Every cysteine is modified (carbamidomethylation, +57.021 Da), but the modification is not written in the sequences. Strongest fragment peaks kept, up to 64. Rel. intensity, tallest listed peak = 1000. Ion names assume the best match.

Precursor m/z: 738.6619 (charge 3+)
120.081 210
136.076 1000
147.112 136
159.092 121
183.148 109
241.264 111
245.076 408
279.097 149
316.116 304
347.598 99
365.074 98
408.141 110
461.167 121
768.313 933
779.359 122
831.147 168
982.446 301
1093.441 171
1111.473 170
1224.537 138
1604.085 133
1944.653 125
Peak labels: 136.08 (Y immonium) | 245.08 (internal-DE) | 279.10 (internal-YD) | 316.12 (internal-DEA) | 408.14 (internal-YDE) | 461.17 (b_4+) | 768.31 (y_6+) | 982.45 (y_8+) | 1111.47 (y_9+)
ID: [Gln->pyro-Glu]-QAYDEAVTELETLDDEAYR
Match probability: 0.60
Observed mass: 2212.964 Da

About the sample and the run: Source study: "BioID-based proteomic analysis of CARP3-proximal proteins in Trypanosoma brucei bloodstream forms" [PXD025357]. The origin of the sample is Trypanosoma brucei. The protease used was trypsin. Recorded on Q Exactive. Fragment m/z values are singly charged equivalents where a charge could be assigned, and as recorded otherwise.